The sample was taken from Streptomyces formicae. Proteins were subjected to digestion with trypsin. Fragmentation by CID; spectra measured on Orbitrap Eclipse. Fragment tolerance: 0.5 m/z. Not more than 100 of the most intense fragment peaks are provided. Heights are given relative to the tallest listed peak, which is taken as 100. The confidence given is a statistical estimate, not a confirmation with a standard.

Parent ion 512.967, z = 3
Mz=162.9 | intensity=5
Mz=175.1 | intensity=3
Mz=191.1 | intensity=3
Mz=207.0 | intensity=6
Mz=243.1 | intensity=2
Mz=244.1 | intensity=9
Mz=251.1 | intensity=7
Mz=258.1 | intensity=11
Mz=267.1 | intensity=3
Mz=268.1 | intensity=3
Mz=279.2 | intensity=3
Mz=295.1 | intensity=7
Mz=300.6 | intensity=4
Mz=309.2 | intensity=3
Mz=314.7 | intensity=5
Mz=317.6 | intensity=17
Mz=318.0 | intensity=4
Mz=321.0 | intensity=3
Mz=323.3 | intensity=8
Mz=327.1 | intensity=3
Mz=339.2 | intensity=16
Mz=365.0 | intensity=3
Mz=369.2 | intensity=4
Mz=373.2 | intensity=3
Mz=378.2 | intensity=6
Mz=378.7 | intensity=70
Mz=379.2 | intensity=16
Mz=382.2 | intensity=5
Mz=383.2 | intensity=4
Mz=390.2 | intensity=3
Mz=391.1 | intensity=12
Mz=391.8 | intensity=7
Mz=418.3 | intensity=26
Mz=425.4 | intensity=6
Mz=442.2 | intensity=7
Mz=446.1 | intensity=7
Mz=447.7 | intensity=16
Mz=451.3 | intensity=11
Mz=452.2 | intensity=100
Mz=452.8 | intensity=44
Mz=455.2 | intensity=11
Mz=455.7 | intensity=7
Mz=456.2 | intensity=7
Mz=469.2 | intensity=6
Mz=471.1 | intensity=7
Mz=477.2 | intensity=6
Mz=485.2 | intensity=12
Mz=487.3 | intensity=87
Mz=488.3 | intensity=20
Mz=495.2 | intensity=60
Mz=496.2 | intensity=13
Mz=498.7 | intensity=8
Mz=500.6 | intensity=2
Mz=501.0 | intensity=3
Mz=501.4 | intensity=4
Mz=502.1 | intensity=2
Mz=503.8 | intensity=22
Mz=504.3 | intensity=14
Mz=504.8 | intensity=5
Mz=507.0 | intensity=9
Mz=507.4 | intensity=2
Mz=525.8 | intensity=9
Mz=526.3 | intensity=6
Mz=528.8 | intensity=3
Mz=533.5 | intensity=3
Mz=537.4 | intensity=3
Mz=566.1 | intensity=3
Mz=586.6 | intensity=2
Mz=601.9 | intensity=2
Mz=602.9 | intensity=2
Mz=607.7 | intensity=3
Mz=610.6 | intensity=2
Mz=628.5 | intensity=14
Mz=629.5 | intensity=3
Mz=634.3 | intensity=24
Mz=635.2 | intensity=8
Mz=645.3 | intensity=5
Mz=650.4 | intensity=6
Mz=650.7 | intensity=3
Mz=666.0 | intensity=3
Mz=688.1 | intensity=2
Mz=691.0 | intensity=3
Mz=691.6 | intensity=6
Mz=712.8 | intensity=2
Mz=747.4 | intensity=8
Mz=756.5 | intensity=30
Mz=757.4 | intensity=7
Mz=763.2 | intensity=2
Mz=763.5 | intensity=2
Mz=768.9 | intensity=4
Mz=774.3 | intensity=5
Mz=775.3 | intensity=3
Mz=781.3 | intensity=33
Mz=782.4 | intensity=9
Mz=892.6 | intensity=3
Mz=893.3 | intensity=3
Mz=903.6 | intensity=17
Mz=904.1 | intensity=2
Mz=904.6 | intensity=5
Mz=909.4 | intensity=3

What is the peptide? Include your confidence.
[TMTpro]-IPLQFFPTNR
Confidence in the match: near certain
Also possible: n/a

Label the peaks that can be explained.
- y1, 175.1
- y4 2+, 244.1
- y5 2+, 317.6
- b4 2+, 378.7
- y3, 390.2
- y6 2+, 391.1
- b1, 418.3
- b5 2+, 452.2
- y7 2+, 455.2
- y4, 487.3
- y4 M+1, 488.3
- parent-H2O 3+, 507.0
- b6 2+, 525.8
- b3, 628.5
- b3 M+1, 629.5
- y5, 634.3
- y5 M+1, 635.2
- b4, 756.5
- b4 M+1, 757.4
- y6, 781.3
- y6 M+1, 782.4
- b5, 903.6
- y7, 909.4

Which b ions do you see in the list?
b1, b3, b4, b5 and b6.